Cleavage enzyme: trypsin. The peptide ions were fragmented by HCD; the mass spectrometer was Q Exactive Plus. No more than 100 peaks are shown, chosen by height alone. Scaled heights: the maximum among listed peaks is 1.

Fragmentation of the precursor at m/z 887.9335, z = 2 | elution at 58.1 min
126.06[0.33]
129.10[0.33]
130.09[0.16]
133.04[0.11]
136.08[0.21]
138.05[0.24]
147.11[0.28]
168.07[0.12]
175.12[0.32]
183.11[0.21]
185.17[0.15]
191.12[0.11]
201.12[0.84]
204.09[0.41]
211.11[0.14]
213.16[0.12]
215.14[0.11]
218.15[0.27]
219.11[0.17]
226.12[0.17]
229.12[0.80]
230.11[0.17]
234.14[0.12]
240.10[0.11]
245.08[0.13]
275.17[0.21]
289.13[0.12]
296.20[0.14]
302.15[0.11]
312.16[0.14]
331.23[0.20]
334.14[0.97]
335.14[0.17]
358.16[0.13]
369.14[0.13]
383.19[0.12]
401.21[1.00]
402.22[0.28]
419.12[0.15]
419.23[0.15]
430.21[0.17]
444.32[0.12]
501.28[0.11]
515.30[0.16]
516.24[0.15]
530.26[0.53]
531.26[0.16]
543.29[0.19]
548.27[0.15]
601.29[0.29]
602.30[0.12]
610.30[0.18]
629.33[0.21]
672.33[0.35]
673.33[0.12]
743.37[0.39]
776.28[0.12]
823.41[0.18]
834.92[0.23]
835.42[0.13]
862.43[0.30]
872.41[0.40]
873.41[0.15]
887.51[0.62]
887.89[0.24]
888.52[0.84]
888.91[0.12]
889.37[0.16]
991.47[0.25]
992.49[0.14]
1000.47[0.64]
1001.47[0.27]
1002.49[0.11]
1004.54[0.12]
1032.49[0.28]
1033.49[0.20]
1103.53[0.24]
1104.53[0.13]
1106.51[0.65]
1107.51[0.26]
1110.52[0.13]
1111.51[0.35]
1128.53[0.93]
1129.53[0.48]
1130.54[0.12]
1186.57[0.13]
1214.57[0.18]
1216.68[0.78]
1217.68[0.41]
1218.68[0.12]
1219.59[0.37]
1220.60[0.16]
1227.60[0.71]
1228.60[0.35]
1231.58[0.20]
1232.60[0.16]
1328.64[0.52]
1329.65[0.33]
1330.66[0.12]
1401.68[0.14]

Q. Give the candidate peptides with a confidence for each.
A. FADLTVQQEAAAEPER
Probability correct: 0.99

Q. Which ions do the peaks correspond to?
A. y1 175.12, a2 191.12, b2 219.11, b3 334.14, b3 M+1 335.14, y3 401.21, y3 M+1 402.22, y4 530.26, y4 M+1 531.26, b5 548.27, y5 601.29, b6-H2O 629.33, y6 672.33, y6 M+1 673.33, y7 743.37, y8 872.41, y8 M+1 873.41, y9 1000.47, y9 M+1 1001.47, b10 1103.53, b10 M+1 1104.53, y10-H2O 1110.52, y10-NH3 1111.51, y10 1128.53, y10 M+1 1129.53, y10 M+2 1130.54, y11 1227.60, y11 M+1 1228.60, y12 1328.64, y12 M+1 1329.65, y12 M+2 1330.66

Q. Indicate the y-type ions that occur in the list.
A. y1, y3, y4, y5, y6, y7, y8, y9, y10, y11 and y12.

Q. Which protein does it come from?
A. Vacuolar protein sorting 46b (GL50803_0024947, A8BRZ0, Giardia intestinalis), residues 170 to 185.

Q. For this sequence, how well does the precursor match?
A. Error -0.5 ppm vs. calculated m/z 887.9339.